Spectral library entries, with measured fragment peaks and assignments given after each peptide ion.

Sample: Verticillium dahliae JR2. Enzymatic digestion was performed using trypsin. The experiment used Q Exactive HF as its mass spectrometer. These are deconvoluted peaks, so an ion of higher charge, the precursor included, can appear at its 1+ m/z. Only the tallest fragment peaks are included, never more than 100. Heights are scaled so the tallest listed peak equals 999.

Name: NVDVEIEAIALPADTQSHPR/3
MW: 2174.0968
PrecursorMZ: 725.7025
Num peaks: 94
157.1333 25 int AI-CO
159.0916 107
159.1126 26
169.0977 71 int PA
171.1124 13
173.1284 12
175.1198 55 y1
185.1281 13 int AI
186.1055 12
186.1238 363 a2
187.1075 65 int VD-CO
197.0921 16 b2-NH3
201.0870 34 int EA
201.1225 46 int VE-CO
214.1185 155 b2
215.1016 30 int VD
215.1391 33 int EI-CO
222.9218 30
227.1019 16
229.1176 15 int VE
243.1341 50 int EI
256.1649 41 int AIA
267.1494 58
272.1718 73 y2
284.1236 14 int PAD
295.1428 41
296.1600 12
309.1568 10
312.1167 23 b3-NH3
314.1712 76 int VDV
329.1457 122 b3
344.1448 59 int DVE
364.1664 61
372.1751 12 int EIE
382.1741 14
385.2094 62 int EAIA
409.2316 20 y3
425.2003 26
427.2564 12 int IEAI
428.2129 16 b4
437.1768 12
443.2097 35 int VDVE
450.7227 12
457.2274 14 int DVEI
496.2551 11 y4
498.2887 28
514.2483 14
550.2601 10
557.2524 15 b5
559.2969 22
561.2933 13 y10²⁺
586.2707 31
593.2906 74
603.2979 14
627.3324 31
655.4163 46
657.3101 65
670.3272 12
728.3455 11
737.3205 14
753.3903 11 y14²⁺
766.3638 12
770.3908 15
787.4086 11
815.4200 40
823.4070 11
829.3963 253
840.3934 34 y7
841.4177 46
853.3943 13 b8-NH3
870.4172 28 b8
899.4560 10
900.4311 64
901.4467 26
911.4272 32 y8
912.4988 57
916.4489 10
951.4855 12
960.4717 11
969.5226 116
972.4905 10 y18-H2O²⁺
990.4822 29 y9-H2O
991.4604 12 y9-NH3
1008.4869 999 y9
1086.5114 109
1121.5760 85 y10
1122.5601 52
1155.6156 26
1185.5771 26
1192.6060 241 y11
1305.6812 36 y12
1376.7167 26 y13
1450.7750 95
1570.7046 10
Estimated confidence: fairly high, 90%

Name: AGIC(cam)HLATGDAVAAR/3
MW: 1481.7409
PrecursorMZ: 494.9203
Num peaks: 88
69.5558 18
70.0658 119
70.5200 17
72.0814 388 imm V
74.0607 114 imm T
75.0559 37
84.0450 44
84.0814 90
86.0970 879 imm L/I
87.0559 91
88.0398 30 imm D
98.0205 20
101.0715 34 a2
101.1176 20
102.0556 45
103.1996 20
110.0717 143 imm H
112.0875 20 imm R-NH3
115.0870 22
120.0810 94
129.0661 77 b2
129.1025 123
130.0870 70
131.0815 26
133.0432 30 imm C(cam)
136.0757 35
143.0019 20
143.1179 999
147.1129 90
148.0603 39
157.1337 420
157.1474 34
158.0927 42 y1-NH3
159.0765 80
165.1221 19
167.0934 32
169.0975 43
171.1127 227
171.1495 26
175.1192 331 y1
185.1290 137
187.1078 28
187.1445 128
187.4740 25
197.1288 41
201.1237 30
202.0843 29
215.1390 45
222.7202 41
223.1545 28
229.1301 35 y2-NH3
230.0763 74
235.0910 25
240.1339 26
246.1557 266 y2
251.1495 36
272.1711 38
274.1025 27 int TGD
286.1398 100 int DAV
298.0968 117
300.1643 23 y3-NH3
301.1300 34
313.1130 28
317.1925 421 y3
375.1995 80
411.1786 126 int IC(cam)H
416.2603 296 y4
455.2156 20
455.6866 20
487.2993 130 y5
488.2828 155
511.3050 33
539.2378 41 b5
558.2864 112
589.3270 226
602.3260 34 y6
624.3316 27 a6
652.3225 46 b6
659.3425 138 y7
704.3555 110
706.3561 22 y14²⁺
723.3566 22 b7
760.3956 67 y8
774.3725 28
801.3766 66
818.3973 315
831.4243 34 y9
986.6832 24
Estimated confidence: high, 99%

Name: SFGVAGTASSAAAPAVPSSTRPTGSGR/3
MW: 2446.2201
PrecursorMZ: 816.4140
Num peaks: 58
207.1132 127 a2
230.1141 17 int AGT
235.1082 115 b2
268.1662 14 int PAV
274.1169 16 b3-H2O
283.1400 13
292.1290 306 b3
299.0608 17
318.1447 16
355.0681 45
359.0264 11
363.1625 21
363.2055 115 a4
370.1721 17
373.1880 33 b4-H2O
388.1801 17
391.1975 69 b4
416.2281 17 y8²⁺
417.2131 17
427.1964 16
434.2384 26 a5
444.2264 39 b5-H2O
462.2349 36 b5
501.2449 17 b6-H2O
574.2913 43 y6
584.2844 16
599.2749 20
602.2925 32 b7-H2O
655.3187 22
673.3308 49 b8-H2O
712.3644 16 y15-NH3²⁺
732.3734 15
760.3497 22
835.9357 181
860.9346 12
985.4846 17
1085.5360 56 y11-NH3
1086.5226 25
1102.5591 170 y11
1107.0712 68 y25²⁺
1201.6260 21 y12
1352.6954 53 y14-NH3
1369.7198 534 y14
1440.7581 233 y15
1511.7917 381 y16
1582.8331 326 y17
1738.8774 32 y19-H2O
1756.8942 831 y19
1809.9043 14 y20-H2O
1827.9312 559 y20
1928.9761 262 y21
1967.9875 140 y22-H2O
1985.9983 958 y22
2039.0281 165 y23-H2O
2057.0361 999 y23
2195.1023 16 y25-H2O
2213.1140 88 y25
2503.2883 219
Estimated confidence: high, 99%

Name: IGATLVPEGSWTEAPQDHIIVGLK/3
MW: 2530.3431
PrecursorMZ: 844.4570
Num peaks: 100
185.0921 11
185.1647 19 int LV-CO
187.1444 32 int TL-CO
197.1287 28 int VP
199.1076 25 int PE-CO
199.1803 21 int II-CO
212.1031 48 int GAT-H2O
213.1601 32 int LV
215.1390 57 int TL
227.1028 49 int PE
227.1757 21 int II
230.1138 63 int GAT
241.1553 13
242.1501 48 b3
268.1654 48
270.1789 29 int IVG
284.1245 71 int PEG
296.1961 25 int TLV-H2O
297.1925 38
299.1724 17
310.2125 20 int LVP
314.2065 23 int TLV
315.2033 49 a4
317.2187 135 y3
325.1872 233 b4-H2O
343.1978 220 b4
353.1452 27
367.2346 30
371.1559 61 int PEGS
379.2342 33
397.2436 58
410.2770 34
411.2590 35 int TLVP
414.2719 44
416.2875 111 y4
424.2557 125
428.2873 67 a5
438.2709 114 b5-H2O
442.2666 180
456.2814 108 b5
466.3031 37
492.3159 35
509.3441 25
510.3301 32
511.2266 19
527.3573 45 a6
529.2408 57
529.3694 82 y5
537.3408 96 b6-H2O
539.2214 34
543.2247 12
555.3535 61 b6
557.2354 52 int PEGSW
591.2910 22 int PQDHI
640.2730 39
642.4583 21 y6
658.2798 23 int PEGSWT
659.6696 23
704.3766 30 int PQDHII
751.3066 12
769.3152 42
775.4113 13
779.5143 90 y7
787.3265 59
803.4440 32
827.3917 20
830.3651 20
830.9073 21
840.3548 57
858.3619 67
859.3784 32
875.9562 65 y16²⁺
894.5531 22
973.5627 17
974.5401 11
1022.5991 15 y9
1029.5331 14 y19-H2O²⁺
1104.5614 19
1119.6523 527 y10
1190.6910 221 y11
1198.5035 22
1319.7311 106 y12
1335.5651 52
1420.7814 157 y13
1448.6367 39
1448.6509 53
1561.7325 70
1606.8463 28 y14
1607.8793 26
1660.8064 37
1750.9178 14 y16
1802.9058 18
1830.9015 28
1861.9696 14
1879.9456 38 y17
1940.9871 30
1958.9977 112 y18-H2O
1976.9910 14
1977.0068 999 y18
2076.0767 204 y19
Estimated confidence: high, 99%